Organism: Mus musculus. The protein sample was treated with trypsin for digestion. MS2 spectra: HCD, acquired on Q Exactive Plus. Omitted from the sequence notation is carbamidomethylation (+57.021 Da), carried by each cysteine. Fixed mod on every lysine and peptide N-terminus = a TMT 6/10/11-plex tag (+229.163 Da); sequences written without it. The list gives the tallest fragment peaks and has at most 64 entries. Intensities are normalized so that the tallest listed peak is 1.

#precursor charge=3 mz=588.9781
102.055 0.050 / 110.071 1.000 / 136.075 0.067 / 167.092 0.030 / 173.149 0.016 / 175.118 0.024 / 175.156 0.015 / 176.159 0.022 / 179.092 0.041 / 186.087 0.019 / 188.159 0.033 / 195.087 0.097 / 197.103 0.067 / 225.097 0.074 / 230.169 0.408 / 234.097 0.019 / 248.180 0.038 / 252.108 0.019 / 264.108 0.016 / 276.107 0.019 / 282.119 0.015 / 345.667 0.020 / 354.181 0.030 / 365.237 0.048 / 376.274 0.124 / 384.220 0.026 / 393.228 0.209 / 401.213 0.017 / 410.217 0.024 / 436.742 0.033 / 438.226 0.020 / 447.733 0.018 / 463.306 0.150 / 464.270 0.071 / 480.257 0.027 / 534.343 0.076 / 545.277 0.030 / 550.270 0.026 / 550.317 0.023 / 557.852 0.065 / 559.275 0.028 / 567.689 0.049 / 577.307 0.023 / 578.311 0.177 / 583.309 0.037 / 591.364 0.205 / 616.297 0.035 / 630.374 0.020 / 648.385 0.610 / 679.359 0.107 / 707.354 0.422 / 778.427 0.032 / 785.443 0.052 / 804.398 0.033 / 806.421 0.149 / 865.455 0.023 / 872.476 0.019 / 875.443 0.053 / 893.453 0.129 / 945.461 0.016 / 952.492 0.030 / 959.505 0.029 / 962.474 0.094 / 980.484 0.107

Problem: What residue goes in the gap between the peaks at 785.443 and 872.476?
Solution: The match is serine (S): gap 87.033, residue mass 87.032.

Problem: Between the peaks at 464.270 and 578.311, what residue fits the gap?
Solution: The separation is 114.041, consistent with asparagine (N) at residue mass 114.043.

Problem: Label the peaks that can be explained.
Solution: 110.071 [immonium H] | 648.385 [y5] | 707.354 [b4] | 230.169 [whole tag] | 393.228 [b1] | 591.364 [y4] | 578.311 [b3] | 463.306 [y2] | 806.421 [b5] | 893.453 [b6] | 376.274 [y1] | 679.359 [a4] | 980.484 [b7] | 195.087 [internal-HG] | 962.474 [b7-18] | 534.343 [y3] | 225.097 [internal-SH] | 464.270 [b2] | 136.075 [immonium Y] | 197.103 [internal-SH-28] | 875.443 [b6-18] | 785.443 [y6] | 102.055 [immonium E] | 365.237 [a1] | 583.309 [precursor-17^3+] | 616.297 [b10^2+] | 436.742 [y7^2+] | 778.427 [a5] | 167.092 [internal-HG-28] | 952.492 [a7] | 959.505 [y8] | 559.275 [b8^2+] | 480.257 [y8^2+] | 384.220 [y6-18^2+] | 550.270 [b8-18^2+] | 550.317 [a3] | 865.455 [a6] | 630.374 [y5-18] | 186.087 [internal-AN] | 252.108 [internal-HGG] | 872.476 [y7] | 264.108 [internal-SHG-18] | 282.119 [internal-SHG]

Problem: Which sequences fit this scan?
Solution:
#1 YANEVSSHGGASK (near certain, 99%)

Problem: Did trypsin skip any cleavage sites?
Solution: It has none.

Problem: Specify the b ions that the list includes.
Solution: b1, b2, b3, b4, b5, b6, b7, b8 and b10.

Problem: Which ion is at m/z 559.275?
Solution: The signal at m/z 559.275 corresponds to b8^2+, namely the first 8 residues (YANEVSSH), charge 2+.